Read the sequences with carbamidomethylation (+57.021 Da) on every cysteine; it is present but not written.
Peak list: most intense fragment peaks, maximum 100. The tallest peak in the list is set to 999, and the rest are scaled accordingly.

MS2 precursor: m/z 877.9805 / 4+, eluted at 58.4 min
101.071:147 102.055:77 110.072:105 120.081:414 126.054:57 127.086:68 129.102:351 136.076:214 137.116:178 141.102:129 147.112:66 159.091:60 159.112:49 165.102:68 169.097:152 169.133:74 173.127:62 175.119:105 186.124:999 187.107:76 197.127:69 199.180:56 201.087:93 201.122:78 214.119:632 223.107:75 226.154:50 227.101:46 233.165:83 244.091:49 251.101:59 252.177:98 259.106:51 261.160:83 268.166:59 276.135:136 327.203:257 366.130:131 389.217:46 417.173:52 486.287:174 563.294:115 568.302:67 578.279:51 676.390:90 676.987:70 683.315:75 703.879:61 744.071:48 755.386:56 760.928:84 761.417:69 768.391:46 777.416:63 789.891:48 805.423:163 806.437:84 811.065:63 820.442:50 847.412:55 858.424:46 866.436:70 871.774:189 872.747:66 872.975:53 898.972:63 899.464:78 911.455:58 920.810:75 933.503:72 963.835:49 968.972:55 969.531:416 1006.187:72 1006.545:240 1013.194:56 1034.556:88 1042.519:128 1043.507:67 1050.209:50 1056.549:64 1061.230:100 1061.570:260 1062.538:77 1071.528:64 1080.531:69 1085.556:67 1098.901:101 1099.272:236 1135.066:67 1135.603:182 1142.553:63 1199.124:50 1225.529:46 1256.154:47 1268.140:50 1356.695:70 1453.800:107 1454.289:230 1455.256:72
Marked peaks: 147.11 (y1 +K) | 760.93 (y11 2+) | 898.97 (y13 2+ +FE) | 1199.12 (y18 2+) | 1453.80 (y23 2+) | 969.53 (y23 3+) | 1061.23 (y25 3+ +FQ) | 214.12 (b2 +NV) | 327.20 (b3 +I) | 129.10 (y1-H2O) | 1062.54 (y16-NH3 2+) | 186.12 (a2) | 268.17 (internal-PVA) | 389.22 (internal-IFQ) | 101.07 (immonium Q) | 102.06 (immonium E) | 110.07 (immonium H) | 120.08 (immonium F) | 159.09 (immonium W) | 1061.57 (y25 3+ isotope) | 1454.29 (y23 2+ isotope)
Hits:
1) NVIFQPVAELKKQTDFEHRIPKEQWWLK picked at isotope +1 (50%)
2) NVIFQPVAELKKQ(deam)TDFEHRIPKEQWWLK (20%)
3) NVIFQPVAELKKQTDFEHRIPKEQ(deam)WWLK (15%)
Protein: ATP-dependent 6-phosphofructokinase, platelet type (PFKP, Q01813); Residues: 726-753; Taxon: Homo sapiens

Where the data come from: Derived from Homo sapiens. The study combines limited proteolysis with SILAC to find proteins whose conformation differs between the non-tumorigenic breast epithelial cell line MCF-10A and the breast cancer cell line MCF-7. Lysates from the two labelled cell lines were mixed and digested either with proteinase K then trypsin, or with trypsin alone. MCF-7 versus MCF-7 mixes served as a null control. SILAC-labelled cell lysates mixed, limited proteolysis with proteinase K followed by trypsin (double digestion) or trypsin only (single digestion); bottom-up LC-MS/MS on a Q Exactive, three technical injections per biological replicate. Conditions of this sample: material: cell lysate; method: SILAC, Q Exactive; silac pair: MCF-10A vs MCF-7. The proteins were cleaved with trypsin. The peptide ions were fragmented by HCD.